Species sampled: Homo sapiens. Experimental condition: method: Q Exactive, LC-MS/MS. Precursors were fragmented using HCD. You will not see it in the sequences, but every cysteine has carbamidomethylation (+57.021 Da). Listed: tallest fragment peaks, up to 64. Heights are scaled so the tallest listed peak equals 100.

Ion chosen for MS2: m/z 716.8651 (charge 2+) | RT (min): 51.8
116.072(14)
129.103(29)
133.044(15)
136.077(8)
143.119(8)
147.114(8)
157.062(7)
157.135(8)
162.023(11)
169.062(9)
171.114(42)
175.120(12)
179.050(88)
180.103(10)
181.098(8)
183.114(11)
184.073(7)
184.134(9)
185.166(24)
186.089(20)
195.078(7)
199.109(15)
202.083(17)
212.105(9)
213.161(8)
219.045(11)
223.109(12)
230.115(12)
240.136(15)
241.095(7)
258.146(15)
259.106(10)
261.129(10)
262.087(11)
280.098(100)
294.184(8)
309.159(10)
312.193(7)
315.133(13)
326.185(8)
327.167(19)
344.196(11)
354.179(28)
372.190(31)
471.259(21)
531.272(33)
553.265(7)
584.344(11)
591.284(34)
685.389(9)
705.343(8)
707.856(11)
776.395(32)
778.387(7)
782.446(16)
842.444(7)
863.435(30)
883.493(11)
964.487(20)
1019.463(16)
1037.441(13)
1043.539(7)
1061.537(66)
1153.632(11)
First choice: LGSNPTSGKPTITC
Match confidence: confident
Modifications: only the fixed ones; Chemical formula: C59H101N17O22S; Monoisotopic mass: 1431.7028 Da; Precursor mass error: +9.0 ppm; Protein's organism: Homo sapiens; Stretches of unproven order: L1-G2, S7-K9, P10-I12
Identified fragments: immonium C(cam) 133.04; a2 143.12; b2 171.11; y1 179.05; int PT-H2O 181.10; int SN-H2O 184.07; int PT 199.11; int SN 202.08; int NP 212.11; b3-H2O 240.14; int GSN-H2O 241.10; b3 258.15; int GSN 259.11; y2-H2O 262.09; y2 280.10; int PTI-H2O 294.18; int PTI 312.19; a4 344.20; b4-H2O 354.18; b4 372.19; int PTSGK 471.26; y10^2+ 531.27; b6-NH3 553.27; y5 591.28; p-H2O^2+ 707.86; b9 842.44; y8 863.44; y9 964.49; y10 1061.54; b12 1153.63